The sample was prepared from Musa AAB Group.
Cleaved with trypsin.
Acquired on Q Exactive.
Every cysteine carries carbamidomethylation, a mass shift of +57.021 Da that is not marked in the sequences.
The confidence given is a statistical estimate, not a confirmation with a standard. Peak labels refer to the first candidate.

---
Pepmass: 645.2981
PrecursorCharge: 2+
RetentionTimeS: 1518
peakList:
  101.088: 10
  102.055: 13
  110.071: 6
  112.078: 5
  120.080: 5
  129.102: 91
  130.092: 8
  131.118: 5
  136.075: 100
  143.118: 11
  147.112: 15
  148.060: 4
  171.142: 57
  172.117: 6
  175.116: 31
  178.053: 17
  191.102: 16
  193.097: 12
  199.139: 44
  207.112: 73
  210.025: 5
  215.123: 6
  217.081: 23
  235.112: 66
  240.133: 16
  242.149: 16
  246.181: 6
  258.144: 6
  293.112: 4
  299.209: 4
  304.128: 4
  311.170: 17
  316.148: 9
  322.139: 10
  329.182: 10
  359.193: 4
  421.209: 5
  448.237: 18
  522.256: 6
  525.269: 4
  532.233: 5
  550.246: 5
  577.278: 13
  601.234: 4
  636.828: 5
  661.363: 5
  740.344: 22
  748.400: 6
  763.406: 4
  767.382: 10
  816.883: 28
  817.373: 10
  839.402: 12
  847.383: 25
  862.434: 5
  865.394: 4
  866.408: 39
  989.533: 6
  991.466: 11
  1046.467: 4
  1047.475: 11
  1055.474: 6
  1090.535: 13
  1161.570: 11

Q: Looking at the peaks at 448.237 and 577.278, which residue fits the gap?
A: Observed 129.041, residue mass 129.043, matched to glutamate (E).

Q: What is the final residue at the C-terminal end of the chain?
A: The residue is alanine (A).

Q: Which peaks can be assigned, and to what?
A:
| m/z | ion |
|---|---|
| 191.102 | y2 +TA |
| 448.237 | y4 +KE |
| 577.278 | y5 +E |
| 740.344 | y6 +Y |
| 839.402 | y7 +V |
| 1055.474 | y9 +SE |
| 235.112 | b2 +YA |
| 322.139 | b3 +S |
| 550.246 | b5 +EV |
| 304.128 | b3-H2O |
| 532.233 | b5-H2O |
| 207.112 | a2 |
| 522.256 | a5 |
| 316.148 | internal-SEV |
| 359.193 | internal-KET |
| 421.209 | internal-YEK |
| 102.055 | E immonium |
| 136.075 | Y immonium |

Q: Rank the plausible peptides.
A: YASEVYEKETA (confidence 99%)